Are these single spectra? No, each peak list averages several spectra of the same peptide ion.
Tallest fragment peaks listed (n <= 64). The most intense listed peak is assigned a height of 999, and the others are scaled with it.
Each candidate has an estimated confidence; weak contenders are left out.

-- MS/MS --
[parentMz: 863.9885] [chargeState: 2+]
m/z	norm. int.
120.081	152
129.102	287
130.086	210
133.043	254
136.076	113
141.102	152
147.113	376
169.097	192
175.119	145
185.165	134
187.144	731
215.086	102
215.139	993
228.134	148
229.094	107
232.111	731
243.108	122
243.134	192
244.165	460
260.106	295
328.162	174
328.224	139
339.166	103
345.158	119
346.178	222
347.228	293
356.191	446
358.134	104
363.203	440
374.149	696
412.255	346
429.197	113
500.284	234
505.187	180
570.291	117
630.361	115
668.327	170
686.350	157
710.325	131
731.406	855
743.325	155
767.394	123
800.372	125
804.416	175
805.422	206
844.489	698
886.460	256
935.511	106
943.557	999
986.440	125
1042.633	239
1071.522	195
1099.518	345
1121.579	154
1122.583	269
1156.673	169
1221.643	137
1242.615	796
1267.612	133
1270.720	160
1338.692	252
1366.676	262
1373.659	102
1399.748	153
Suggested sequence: TLIENNVVIGNNVTVK
Confidence: 99%
Competing matches: none
Modifications: none
Theoretical neutral mass: 1725.9625 Da
Intensity explained: 40%
Backbone bonds with an ion: 10 of 15
Assignments: 129.102 [y1-H2O]; 130.086 [y1-NH3]; 147.113 [y1]; 187.144 [a2]; 215.139 [b2]; 328.162 [internal NNV]; 328.224 [b3]; 347.228 [y3]; 358.134 [internal ENN]; 668.327 [b6-NH3]; 731.406 [y7]; 767.394 [b7-NH3]; 844.489 [y8]; 943.557 [y9]; 1042.633 [y10]; 1156.673 [y11]; 1270.720 [y12]; 1399.748 [y13]

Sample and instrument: Sample source (organism): Escherichia coli. Peptide fragmentation: HCD.